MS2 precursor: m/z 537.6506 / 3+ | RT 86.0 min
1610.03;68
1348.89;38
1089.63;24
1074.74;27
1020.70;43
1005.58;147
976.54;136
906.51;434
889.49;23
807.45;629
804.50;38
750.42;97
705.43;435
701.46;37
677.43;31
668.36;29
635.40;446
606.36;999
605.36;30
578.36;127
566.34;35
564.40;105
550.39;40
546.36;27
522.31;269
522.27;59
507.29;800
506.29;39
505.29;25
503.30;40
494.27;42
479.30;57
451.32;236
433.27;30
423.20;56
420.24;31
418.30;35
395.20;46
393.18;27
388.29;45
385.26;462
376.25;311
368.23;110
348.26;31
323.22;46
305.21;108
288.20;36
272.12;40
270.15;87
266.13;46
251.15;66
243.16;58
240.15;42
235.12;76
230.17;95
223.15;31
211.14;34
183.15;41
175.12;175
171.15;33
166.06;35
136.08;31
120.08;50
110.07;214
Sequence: [TMTpro]-AMVVVGDLHPLR
Probability correct: 99%
Mods: a TMTpro tag on the N-terminus; Chemical formula: C66[13C]7H124N18[15N]2O18S; Precursor error: +0.1 ppm; Species: Mus musculus; Observed mass: 1609.930 Da; Stretches of unproven order: none
Identified fragments:
110.07,immonium H
175.12,y1
183.15,int. PL-CO
211.14,int. PL
223.15,int. LH-CO
235.12,int. HP
251.15,int. LH
272.12,int. VGD
288.20,y2
305.21,cleaved tag
348.26,a1
368.23,y3-NH3
376.25,b1
385.26,y3
423.20,int. GDLH
479.30,a2
503.30,y9^2+
505.29,y4-NH3
507.29,b2
522.31,y4
578.36,a3
606.36,b3
635.40,y5
677.43,a4
705.43,b4
750.42,y6
804.50,b5
807.45,y7
889.49,y8-NH3
906.51,y8
976.54,b7
1005.58,y9
1089.63,b8

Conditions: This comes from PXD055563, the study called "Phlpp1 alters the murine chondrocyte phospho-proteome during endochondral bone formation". The sample material stems from Mus musculus. Sample details: material: chondrocytes; extract: total protein (unenriched); fraction: 12. Digestion was done with trypsin. The instrument in this experiment was Orbitrap Fusion Lumos.